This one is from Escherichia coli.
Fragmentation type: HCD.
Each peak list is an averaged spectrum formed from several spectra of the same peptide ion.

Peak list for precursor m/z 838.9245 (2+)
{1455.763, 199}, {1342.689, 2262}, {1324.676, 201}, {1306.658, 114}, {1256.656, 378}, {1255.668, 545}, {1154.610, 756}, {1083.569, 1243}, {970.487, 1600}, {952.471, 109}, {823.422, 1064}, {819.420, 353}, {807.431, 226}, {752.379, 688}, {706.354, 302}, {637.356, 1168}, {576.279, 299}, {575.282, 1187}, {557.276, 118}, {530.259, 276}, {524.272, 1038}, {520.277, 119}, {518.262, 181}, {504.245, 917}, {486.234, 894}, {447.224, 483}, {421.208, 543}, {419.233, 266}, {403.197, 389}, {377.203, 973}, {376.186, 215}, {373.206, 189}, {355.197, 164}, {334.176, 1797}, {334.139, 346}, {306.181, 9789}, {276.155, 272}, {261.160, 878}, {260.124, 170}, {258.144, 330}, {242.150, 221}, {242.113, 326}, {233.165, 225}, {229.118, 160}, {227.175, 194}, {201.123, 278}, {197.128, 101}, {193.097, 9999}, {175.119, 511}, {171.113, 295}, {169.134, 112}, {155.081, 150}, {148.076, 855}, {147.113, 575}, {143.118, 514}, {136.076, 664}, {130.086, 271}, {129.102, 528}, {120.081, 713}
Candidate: [Carboxymethyl]-YLSTALFADLFTEK
ID confidence: 99%
Elemental formula: C79H117N15O25 | Intensity explained: 35% | Source protein: Cysteine synthase A (cysK, P0ABK5) | Residues: 306-319 | Order taken from the database: none
Peaks accounted for: 120.081 F immonium, 129.102 y1-H2O, 130.086 y1-NH3, 136.076 Y immonium, 147.113 y1, 242.113 int. STA-H2O, 258.144 y2-H2O, 260.124 int. STA, 276.155 y2, 334.139 int. FAD, 373.206 int. LSTA, 376.186 int. DLF, 377.203 y3, 447.224 int. LFAD, 524.272 y4, 637.356 y5, 752.379 y6, 823.422 y7, 952.471 y8-H2O, 970.487 y8, 1083.569 y9, 1154.610 y10, 1255.668 y11, 1256.656 y11 isotope, 1324.676 y12-H2O, 1342.689 y12, 1455.763 y13